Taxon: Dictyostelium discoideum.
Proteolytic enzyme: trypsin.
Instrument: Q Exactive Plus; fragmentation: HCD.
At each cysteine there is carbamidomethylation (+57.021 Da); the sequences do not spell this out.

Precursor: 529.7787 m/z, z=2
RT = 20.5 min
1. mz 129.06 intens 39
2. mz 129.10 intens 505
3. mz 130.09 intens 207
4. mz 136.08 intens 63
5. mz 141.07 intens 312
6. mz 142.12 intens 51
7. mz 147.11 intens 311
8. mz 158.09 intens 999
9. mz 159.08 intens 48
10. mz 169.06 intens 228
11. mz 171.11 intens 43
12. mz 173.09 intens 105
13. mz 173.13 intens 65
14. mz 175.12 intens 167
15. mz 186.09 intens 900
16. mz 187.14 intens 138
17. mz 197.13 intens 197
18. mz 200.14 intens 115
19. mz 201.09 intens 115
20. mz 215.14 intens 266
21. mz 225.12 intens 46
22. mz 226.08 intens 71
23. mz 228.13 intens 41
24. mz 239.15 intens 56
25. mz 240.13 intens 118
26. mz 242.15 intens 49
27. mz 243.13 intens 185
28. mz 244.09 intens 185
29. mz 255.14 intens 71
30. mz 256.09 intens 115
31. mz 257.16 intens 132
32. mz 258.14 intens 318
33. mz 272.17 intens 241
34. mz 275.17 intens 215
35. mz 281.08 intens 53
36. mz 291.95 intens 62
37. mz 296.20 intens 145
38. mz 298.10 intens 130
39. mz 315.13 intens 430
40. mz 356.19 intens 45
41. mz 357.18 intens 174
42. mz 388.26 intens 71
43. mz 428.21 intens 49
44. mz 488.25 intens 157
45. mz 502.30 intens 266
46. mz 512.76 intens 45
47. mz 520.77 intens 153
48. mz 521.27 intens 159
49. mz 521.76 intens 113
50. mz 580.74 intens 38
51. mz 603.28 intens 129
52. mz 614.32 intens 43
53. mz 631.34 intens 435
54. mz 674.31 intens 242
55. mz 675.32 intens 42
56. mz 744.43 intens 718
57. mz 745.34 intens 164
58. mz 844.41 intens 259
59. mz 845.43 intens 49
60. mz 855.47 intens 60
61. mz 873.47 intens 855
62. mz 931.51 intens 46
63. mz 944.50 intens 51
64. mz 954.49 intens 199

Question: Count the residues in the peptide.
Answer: It has 9 residues.

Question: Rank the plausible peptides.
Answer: NAELENIQK, probability 0.99

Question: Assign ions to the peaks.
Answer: 147.11 y1 | 275.17 y2 | 388.26 y3 | 502.30 y4 | 631.34 y5 | 744.43 y6 | 873.47 y7 | 944.50 y8 | 186.09 b2 | 315.13 b3 | 428.21 b4 | 129.10 y1-H2O | 130.09 y1-NH3 | 257.16 y2-H2O | 258.14 y2-NH3 | 614.32 y5-NH3 | 855.47 y7-H2O | 169.06 b2-NH3 | 298.10 b3-NH3 | 158.09 a2 | 520.77 precursor-H2O 2+ | 521.27 precursor-NH3 2+ | 173.09 internal AE-CO | 200.14 internal NI-CO | 201.09 internal AE | 215.14 internal EL-CO | 225.12 internal EL-H2O | 226.08 internal EN-H2O | 228.13 internal NI | 242.15 internal IQ | 243.13 internal EL | 244.09 internal EN | 356.19 internal NIQ | 357.18 internal LEN

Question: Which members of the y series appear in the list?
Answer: y1, y2, y3, y4, y5, y6, y7 and y8.

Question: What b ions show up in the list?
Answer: b2, b3 and b4.

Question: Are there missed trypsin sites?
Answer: Zero missed sites.